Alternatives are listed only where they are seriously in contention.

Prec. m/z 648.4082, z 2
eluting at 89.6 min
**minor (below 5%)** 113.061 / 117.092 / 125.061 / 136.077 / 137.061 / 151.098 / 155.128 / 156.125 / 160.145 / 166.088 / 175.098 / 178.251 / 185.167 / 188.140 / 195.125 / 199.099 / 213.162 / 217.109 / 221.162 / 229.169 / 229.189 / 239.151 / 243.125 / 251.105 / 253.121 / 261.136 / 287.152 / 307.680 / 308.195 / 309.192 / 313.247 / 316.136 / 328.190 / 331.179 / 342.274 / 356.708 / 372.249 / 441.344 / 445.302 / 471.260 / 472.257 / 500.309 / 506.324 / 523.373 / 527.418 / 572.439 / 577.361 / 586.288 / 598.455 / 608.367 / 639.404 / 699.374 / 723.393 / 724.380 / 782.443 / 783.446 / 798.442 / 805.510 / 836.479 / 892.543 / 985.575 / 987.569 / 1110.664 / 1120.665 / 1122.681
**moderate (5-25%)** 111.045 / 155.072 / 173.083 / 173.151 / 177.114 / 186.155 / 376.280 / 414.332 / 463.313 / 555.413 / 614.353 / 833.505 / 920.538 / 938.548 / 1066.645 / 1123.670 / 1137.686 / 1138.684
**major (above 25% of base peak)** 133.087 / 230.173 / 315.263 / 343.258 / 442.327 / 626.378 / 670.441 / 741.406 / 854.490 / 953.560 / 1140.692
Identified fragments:
y1: 376.280
y2: 463.313
y3: 626.378
y4: 741.406
y5: 854.490
y6: 953.560
b1: 343.258
b2: 442.327
b3: 555.413
b4: 670.441
b5: 833.505
b6: 920.538
y2-18: 445.302
y3-18: 608.367
y4-18: 723.393
y4-17: 724.380
y5-18: 836.479
a1: 315.263
a2: 414.332
a3: 527.418
a5: 805.510
a6: 892.543
parent-18^2: 639.404
int VL-28: 185.167
int VL: 213.162
int YS: 251.105
int VLD: 328.190
immonium Y: 136.077
whole tag: 230.173
Proposed peptide: (tmt)-LVLDYSK(tmt) - very high, 99%
Calculated mass: 1294.7902 Da
Error: +9.0 ppm
Share of listed intensity explained: 64%
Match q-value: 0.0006
Organism: Desulfitobacterium hafniense

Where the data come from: Material from Desulfitobacterium hafniense DCB-2 was analysed. Experimental condition: strain: DCB-2; material: cells; extract: OFF-Gel peptide fraction; fraction: 06. Digested with trypsin. Mass spectrometer: Orbitrap Fusion Lumos. Fragmentation method: HCD.